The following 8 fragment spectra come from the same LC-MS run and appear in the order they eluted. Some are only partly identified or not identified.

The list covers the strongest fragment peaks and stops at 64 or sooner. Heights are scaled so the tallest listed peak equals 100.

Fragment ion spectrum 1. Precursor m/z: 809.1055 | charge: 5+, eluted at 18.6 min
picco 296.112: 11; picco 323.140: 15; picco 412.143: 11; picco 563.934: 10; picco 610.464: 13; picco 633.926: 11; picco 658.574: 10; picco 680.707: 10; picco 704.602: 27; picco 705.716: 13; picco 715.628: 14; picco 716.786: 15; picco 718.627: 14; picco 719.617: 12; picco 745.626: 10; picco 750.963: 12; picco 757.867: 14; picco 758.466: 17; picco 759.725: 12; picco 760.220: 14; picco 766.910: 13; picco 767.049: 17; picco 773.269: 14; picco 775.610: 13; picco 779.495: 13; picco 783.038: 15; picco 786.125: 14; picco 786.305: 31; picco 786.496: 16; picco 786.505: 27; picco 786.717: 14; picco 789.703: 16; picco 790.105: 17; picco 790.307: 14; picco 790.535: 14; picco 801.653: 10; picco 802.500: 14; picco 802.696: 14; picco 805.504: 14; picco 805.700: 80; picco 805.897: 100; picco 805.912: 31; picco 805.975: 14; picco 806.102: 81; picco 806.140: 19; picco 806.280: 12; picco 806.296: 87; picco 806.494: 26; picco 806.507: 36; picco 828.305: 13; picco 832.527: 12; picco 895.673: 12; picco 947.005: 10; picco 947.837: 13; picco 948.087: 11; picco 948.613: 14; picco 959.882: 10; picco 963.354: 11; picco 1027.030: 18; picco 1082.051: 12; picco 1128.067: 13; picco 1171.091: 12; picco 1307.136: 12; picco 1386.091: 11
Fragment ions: precursor-17^5+ 13C (805.897); precursor-17^5+ 13C3 (806.296); precursor-17^5+ 13C2 (806.102); precursor-17^5+ (805.700); y19^3+ (773.269); precursor-18^5+ (805.504); y31^5+ (757.867); y13^2+ (828.305); y16-98^2+ (959.882)
Proposed sequence: QKPES[Phospho]DDDSDRENKGEDTEMQNDSFHSDS[Phospho]HMDR
Confidence: 15%
Runners-up: QKPES[Phospho]DDDSDRENKGEDTEMQNDSFHS[Phospho]DSHMDR [10%]; QKPESDDDS[Phospho]DRENKGEDTEMQNDSFHSDS[Phospho]HMDR [10%]; QKPES[Phospho]DDDSDRENKGEDTEMQNDS[Phospho]FHSDSHMDR [5%]
Same sequence; the site is what is uncertain.

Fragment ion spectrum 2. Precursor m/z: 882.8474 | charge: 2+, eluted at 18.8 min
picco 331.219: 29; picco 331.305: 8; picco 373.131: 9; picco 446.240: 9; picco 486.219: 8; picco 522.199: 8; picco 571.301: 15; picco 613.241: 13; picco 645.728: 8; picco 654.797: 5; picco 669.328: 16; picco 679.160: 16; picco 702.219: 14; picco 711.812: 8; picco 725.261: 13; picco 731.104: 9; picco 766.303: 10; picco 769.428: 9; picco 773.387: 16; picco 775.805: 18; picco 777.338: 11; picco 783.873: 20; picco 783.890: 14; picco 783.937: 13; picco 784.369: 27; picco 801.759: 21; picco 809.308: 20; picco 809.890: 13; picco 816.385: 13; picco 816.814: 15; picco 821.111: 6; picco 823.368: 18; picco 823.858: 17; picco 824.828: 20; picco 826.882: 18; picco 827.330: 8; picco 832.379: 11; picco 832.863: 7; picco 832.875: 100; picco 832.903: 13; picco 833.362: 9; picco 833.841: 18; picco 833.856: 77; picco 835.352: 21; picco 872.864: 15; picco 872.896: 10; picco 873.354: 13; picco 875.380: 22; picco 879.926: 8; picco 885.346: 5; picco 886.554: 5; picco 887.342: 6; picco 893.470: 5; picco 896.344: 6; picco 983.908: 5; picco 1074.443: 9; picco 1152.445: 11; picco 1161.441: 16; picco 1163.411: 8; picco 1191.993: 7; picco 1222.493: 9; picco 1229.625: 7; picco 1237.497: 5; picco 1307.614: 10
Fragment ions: precursor-98^2+ (833.856); y2 (331.219); y11^2+ (725.261); y4 (613.241); b10 (1152.445); y3 (446.240)
Proposed sequence: TLTDEVNS[Phospho]PDS[Phospho]DRR
Confidence: 55%
Runners-up: T[Phospho]LTDEVNSPDS[Phospho]DRR [20%]; TLT[Phospho]DEVNSPDS[Phospho]DRR [10%]
Same sequence; the site is what is uncertain.
Protein's organism: Homo sapiens

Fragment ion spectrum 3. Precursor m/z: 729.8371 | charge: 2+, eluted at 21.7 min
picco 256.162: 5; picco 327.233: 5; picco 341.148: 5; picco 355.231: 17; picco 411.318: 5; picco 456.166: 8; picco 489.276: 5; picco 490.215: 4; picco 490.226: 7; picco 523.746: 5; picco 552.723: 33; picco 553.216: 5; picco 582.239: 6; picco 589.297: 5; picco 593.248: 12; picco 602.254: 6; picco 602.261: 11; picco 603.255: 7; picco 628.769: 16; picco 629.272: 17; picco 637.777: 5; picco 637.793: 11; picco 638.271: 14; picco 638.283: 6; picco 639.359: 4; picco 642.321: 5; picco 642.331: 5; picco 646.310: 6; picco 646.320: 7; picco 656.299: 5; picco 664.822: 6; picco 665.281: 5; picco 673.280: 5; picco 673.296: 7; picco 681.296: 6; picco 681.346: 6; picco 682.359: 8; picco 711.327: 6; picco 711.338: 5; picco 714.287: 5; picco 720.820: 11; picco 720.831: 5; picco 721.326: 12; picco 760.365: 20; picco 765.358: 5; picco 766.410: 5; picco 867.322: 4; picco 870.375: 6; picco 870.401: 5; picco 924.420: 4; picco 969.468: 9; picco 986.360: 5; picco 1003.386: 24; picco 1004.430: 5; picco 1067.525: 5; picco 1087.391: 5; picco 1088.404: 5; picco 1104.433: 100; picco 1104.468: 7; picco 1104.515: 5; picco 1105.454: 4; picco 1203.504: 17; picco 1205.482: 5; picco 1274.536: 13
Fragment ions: y9 (1104.433); y9^2+ (552.723); y8 (1003.386); y7 (760.365); y11-17^2+ (629.272); y10 (1203.504); b4 (355.231); y11-18^2+ (628.769); y11 (1274.536); precursor-17^2+ (721.326); y10-18^2+ (593.248); y4 (490.226); y12^2+ (673.296); b8 (870.375); y10^2+ (602.254); b6-18 (681.296); y11^2+ 13C (638.283); y6 (646.310); y5 (589.297); y9-17 13C (1088.404); y8-17 (986.360); y9-17 (1087.391); precursor-18^2+ (720.831); b3 (256.162); y11^2+ (637.777)
Proposed sequence: LAAVTY[Phospho]NGVDNNK
Confidence: 99%
Error: +3.1 ppm
Protein's organism: Homo sapiens

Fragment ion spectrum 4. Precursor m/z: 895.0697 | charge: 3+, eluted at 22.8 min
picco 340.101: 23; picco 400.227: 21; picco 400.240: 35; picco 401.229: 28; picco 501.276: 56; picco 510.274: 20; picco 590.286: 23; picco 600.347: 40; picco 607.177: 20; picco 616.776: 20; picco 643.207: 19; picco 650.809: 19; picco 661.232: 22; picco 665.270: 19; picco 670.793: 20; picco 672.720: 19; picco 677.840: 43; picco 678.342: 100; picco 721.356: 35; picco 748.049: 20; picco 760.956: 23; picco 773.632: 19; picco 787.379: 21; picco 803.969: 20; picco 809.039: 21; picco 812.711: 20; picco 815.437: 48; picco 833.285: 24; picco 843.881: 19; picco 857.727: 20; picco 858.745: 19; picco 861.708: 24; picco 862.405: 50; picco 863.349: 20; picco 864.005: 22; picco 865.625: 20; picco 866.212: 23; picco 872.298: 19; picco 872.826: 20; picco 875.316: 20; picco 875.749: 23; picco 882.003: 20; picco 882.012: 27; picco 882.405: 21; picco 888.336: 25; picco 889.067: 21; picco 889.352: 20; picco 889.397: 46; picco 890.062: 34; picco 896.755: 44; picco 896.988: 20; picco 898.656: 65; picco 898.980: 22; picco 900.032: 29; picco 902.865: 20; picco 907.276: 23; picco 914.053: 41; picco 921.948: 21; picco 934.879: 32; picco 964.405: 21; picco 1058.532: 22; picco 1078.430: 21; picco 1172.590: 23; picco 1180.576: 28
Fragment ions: y4 (501.276); precursor-98^3+ (862.405); y7 (815.437); precursor-17^3+ (889.397); y12^2+ (677.840); y5 (600.347); y13^2+ (721.356); b17^2+ (934.879); y9 (1058.532); y3 (400.227); precursor-18^3+ (889.067); b12^2+ (665.270)
Proposed sequence: S[Phospho]GT[Phospho]PPRQGSITSPQANEQSVTPQR
Confidence: 30%
Runners-up: SGT[Phospho]PPRQGS[Phospho]ITSPQANEQSVTPQR [15%]; S[Phospho]GTPPRQGS[Phospho]ITSPQANEQSVTPQR [15%]; SGT[Phospho]PPRQGSITS[Phospho]PQANEQSVTPQR [5%]
Same sequence; the site is what is uncertain.

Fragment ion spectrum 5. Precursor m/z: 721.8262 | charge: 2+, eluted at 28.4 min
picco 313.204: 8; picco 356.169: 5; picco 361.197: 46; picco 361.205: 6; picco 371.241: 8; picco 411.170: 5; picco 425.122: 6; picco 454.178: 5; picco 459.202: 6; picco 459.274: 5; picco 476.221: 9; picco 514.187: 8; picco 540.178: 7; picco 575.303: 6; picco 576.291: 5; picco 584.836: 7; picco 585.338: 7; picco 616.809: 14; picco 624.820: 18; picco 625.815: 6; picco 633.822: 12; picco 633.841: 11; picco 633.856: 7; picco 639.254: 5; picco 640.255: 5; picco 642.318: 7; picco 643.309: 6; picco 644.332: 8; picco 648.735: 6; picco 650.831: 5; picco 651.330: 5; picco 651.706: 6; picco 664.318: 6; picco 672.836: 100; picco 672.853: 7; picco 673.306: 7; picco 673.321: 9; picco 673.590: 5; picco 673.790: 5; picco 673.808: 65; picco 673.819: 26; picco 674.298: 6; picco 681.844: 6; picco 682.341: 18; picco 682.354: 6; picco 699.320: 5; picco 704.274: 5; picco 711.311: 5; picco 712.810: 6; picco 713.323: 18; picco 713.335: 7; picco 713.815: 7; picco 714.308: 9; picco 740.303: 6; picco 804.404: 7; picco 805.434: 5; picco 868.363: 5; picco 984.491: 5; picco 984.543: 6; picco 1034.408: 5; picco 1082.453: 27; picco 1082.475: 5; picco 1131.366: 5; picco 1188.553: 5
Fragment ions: precursor-98^2+ (672.836); y2 (361.197); b9 (1082.453); precursor-17^2+ (713.323); y3 (476.221); y6 (804.404); b6-98 (642.318); y4 (575.303); precursor-18^2+ (712.810); b6 (740.303); y3-17 (459.202); b7 (868.363); b9-98 (984.491); b5 (639.254)
Proposed sequence: SRS[Phospho]DITQVDWR
Confidence: 80%
Runners-up: S[Phospho]RSDITQVDWR [20%]
Same sequence; the site is what is uncertain.
Protein's organism: Homo sapiens

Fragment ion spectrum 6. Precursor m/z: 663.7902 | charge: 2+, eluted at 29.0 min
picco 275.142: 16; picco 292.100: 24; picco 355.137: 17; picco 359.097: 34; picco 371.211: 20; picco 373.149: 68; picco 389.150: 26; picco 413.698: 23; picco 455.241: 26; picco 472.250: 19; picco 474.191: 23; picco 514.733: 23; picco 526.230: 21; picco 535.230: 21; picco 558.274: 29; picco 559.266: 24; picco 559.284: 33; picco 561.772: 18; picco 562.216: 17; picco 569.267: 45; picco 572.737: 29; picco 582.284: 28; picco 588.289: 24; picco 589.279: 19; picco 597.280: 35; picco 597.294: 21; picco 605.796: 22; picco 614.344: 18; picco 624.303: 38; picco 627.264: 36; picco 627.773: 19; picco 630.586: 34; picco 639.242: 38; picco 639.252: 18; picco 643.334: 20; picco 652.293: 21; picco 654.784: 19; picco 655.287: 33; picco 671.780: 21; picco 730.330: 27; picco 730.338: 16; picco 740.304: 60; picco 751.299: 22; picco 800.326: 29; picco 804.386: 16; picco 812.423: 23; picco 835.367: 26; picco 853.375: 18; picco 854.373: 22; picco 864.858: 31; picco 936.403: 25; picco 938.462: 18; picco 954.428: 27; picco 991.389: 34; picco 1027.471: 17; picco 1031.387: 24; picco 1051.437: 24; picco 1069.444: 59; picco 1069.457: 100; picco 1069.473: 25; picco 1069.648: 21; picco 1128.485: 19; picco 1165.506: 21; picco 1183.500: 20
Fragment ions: y9 (1069.457); b3 (373.149); y6 (740.304); b5-18 (569.267); precursor-17^2+ (655.287); y8 (954.428); y7-18 (835.367); y8-18 (936.403); y9-18 (1051.437); b4 (474.191); y9-18^2+ (526.230); y9^2+ (535.230); y4 (472.250); precursor-18^2+ (654.784); y5 (639.252); y7 (853.375); b3-18 (355.137)
Proposed sequence: AWDTLTS[Phospho]PNNK
Confidence: 85%
Runners-up: AWDTLT[Phospho]SPNNK [10%]
Same sequence; the site is what is uncertain.
Error: +0.4 ppm
Protein's organism: Homo sapiens

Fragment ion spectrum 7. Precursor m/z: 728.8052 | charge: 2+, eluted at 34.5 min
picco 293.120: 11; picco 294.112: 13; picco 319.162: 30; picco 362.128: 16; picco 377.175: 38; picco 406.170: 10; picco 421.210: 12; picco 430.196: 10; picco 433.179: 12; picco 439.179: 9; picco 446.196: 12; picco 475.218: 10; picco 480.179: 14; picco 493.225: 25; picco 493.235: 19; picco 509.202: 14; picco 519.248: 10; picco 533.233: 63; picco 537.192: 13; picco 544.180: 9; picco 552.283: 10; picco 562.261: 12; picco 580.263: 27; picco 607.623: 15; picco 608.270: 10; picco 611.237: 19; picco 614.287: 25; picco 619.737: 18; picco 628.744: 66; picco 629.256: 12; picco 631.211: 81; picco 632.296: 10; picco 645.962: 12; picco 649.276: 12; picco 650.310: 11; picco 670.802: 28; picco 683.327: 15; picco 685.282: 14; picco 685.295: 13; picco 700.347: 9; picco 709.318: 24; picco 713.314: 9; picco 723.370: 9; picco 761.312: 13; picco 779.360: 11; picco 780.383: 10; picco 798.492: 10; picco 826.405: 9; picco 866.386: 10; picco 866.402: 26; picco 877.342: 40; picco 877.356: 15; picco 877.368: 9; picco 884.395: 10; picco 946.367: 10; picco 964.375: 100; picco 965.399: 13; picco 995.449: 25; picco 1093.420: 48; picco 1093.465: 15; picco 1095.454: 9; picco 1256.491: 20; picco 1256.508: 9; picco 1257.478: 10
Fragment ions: y8 (964.375); y5 (631.211); y10^2+ (628.744); y5-98 (533.233); y9 (1093.420); y7 (877.342); y3 (377.175); b5 (580.263); y8-98 (866.402); y9-98 (995.449); b4 (493.225); b6-18 (709.318); y10 (1256.491); y10-18^2+ (619.737); y11^2+ (685.282); int SFVS (421.210); y4-98 (446.196); b5-18 (562.261); y7-98 (779.360); y6-98 (632.296); y8-18 (946.367); b4-18 (475.218); y4 (544.180); b7 (826.405); y7^2+ (439.179)
Proposed sequence: SLYESFVSS[Phospho]SDR
Confidence: 70%
Runners-up: SLYESFVSSS[Phospho]DR [30%]
Same sequence; the site is what is uncertain.
Protein's organism: Homo sapiens

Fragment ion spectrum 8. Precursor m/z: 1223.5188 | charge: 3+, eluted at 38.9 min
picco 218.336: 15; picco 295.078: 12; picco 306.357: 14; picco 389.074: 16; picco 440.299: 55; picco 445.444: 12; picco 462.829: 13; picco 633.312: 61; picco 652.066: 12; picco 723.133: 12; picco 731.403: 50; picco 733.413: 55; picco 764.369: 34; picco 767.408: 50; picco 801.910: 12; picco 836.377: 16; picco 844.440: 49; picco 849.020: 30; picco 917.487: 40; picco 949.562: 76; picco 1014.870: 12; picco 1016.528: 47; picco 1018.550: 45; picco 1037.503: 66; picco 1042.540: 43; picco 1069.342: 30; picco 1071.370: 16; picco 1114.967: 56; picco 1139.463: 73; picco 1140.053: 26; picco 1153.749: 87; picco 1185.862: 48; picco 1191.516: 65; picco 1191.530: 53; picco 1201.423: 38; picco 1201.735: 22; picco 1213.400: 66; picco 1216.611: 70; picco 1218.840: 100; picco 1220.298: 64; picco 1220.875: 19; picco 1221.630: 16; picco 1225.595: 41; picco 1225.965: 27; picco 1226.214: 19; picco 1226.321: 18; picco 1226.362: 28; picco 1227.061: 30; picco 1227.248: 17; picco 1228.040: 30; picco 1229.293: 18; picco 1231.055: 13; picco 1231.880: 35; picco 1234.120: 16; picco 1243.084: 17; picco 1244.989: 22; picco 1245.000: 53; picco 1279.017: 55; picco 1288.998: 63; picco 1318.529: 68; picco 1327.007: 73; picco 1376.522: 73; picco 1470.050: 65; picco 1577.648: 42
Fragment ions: y13 (1376.522); y24^2+ (1327.007); y10 (1037.503); y6 (633.312); b23-18^2+ (1279.017); b7 (731.403); b10 (1016.528); b9 (917.487); y7 (764.369)
Proposed sequence: AALLAQYADVTDEEDEADEKDDS[Phospho]GATTMNIGSDK
Confidence: 40%
Runners-up: AALLAQYADVTDEEDEADEKDDSGAT[Phospho]TMNIGSDK [15%]
Same sequence; the site is what is uncertain.

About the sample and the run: This one is from Homo sapiens. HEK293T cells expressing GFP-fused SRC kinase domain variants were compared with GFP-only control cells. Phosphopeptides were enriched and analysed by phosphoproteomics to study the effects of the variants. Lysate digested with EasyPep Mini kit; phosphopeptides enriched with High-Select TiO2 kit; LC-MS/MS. Sample details: strain: HEK293T; material: cell lysate; extract: TiO2 phosphopeptide enrichment. Cleavage enzyme: trypsin.